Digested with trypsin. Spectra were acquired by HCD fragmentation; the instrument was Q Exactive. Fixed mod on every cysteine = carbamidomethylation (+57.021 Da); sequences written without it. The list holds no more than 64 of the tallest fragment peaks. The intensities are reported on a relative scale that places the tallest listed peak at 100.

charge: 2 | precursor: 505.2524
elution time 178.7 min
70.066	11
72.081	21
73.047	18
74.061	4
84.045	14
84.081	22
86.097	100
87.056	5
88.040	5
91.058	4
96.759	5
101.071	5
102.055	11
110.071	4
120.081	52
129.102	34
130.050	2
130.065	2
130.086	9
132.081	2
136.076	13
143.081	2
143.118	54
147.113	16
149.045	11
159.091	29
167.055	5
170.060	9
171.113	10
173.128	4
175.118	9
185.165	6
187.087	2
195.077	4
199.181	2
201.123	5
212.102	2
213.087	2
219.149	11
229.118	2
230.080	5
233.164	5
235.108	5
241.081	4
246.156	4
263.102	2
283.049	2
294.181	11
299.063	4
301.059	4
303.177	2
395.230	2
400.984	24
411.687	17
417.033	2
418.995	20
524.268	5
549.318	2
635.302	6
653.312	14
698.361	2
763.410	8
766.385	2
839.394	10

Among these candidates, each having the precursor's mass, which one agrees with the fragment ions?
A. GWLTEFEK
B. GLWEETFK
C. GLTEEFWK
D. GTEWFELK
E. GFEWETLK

Result: B, GLWEETFK.

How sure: 99%
Explained peaks: 147.113 -> y1; 294.181 -> y2; 395.230 -> y3; 524.268 -> y4; 653.312 -> y5; 839.394 -> y6; 171.113 -> b2; 129.102 -> y1-H2O; 130.086 -> y1-NH3; 635.302 -> y5-H2O; 411.687 -> y6-NH3 2+; 143.118 -> a2; 74.061 -> immonium T; 84.045 -> immonium E-H2O; 84.081 -> immonium K-NH3; 86.097 -> immonium L/I; 102.055 -> immonium E; 120.081 -> immonium F; 159.091 -> immonium W